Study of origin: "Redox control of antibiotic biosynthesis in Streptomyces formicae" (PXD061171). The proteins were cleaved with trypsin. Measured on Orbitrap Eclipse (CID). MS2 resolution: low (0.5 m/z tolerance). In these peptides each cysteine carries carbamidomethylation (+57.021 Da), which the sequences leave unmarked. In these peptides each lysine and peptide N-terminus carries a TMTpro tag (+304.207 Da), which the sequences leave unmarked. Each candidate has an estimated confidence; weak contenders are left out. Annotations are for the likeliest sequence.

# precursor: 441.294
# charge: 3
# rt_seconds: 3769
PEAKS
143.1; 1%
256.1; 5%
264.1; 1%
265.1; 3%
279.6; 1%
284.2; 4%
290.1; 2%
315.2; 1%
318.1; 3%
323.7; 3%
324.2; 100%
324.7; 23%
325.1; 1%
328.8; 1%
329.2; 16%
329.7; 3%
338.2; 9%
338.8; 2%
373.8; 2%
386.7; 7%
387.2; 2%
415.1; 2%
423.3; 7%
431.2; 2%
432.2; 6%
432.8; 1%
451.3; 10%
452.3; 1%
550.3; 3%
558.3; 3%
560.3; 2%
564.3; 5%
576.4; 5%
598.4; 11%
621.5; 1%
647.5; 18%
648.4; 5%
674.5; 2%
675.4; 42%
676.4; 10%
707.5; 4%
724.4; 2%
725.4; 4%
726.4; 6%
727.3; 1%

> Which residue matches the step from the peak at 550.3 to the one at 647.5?
That is a gap of 97.2, so it matches proline (P) (residue mass 97.1).

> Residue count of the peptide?
Residue count: 7.

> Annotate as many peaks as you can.
324.2 (y3(2+)), 329.2 (b4-18(2+)), 338.2 (b4(2+)), 386.7 (b5(2+)), 451.3 (y1), 452.3 (y1+i), 550.3 (y2), 558.3 (b3-18), 576.4 (b3), 647.5 (y3), 648.4 (y3+i), 675.4 (b4), 676.4 (b4+i)

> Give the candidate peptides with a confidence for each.
AVTVPVK
How sure: 0.90
Other contenders: none in contention

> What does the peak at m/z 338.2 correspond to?
Identity of m/z 338.2: b4(2+) - the first 4 residues (AVTV), charge 2+.

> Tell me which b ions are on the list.
b3, b4 and b5.

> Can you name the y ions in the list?
y1, y2 and y3.